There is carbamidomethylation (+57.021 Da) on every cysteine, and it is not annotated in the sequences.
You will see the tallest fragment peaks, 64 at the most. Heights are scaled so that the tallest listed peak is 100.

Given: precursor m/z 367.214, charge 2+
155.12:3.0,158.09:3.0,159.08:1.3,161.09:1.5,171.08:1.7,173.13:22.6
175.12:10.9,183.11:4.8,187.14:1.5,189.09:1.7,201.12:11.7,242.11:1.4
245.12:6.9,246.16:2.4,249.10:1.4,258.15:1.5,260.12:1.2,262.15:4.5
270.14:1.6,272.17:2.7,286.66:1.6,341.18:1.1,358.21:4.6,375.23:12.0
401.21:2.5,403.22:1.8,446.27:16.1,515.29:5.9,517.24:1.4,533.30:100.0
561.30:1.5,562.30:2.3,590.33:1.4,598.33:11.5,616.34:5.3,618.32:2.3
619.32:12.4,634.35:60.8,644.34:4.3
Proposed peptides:
#1 VTSALSR (prob. 0.99)
Modified residues: none; Elemental formula: C30H56N10O11; Explained intensity: 84%; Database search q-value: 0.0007; From protein: Basal cell adhesion molecule (BCAM, P50895); Species: Homo sapiens; Neutral mass: 732.413 Da
Peaks accounted for: [(175.12, "y1"), (262.15, "y2"), (375.23, "y3"), (446.27, "y4"), (533.30, "y5"), (634.35, "y6"), (201.12, "b2"), (158.09, "y1-NH3"), (245.12, "y2-NH3"), (515.29, "y5-H2O"), (258.15, "y5-H2O²⁺"), (616.34, "y6-H2O"), (183.11, "b2-H2O"), (270.14, "b3-H2O"), (341.18, "b4-H2O"), (173.13, "a2"), (358.21, "precursor-H2O²⁺"), (159.08, "int. SA"), (161.09, "int. TS-CO"), (171.08, "int. TS-H2O"), (189.09, "int. TS"), (242.11, "int. TSA-H2O"), (260.12, "int. TSA")]

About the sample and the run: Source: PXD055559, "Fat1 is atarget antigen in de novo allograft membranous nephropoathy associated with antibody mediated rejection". Origin (species): Homo sapiens. The sample: material: kidney allograft glomeruli (laser-microdissected, FFPE). The peptides come from proteins digested with trypsin. The mass spectrometer was Q Exactive.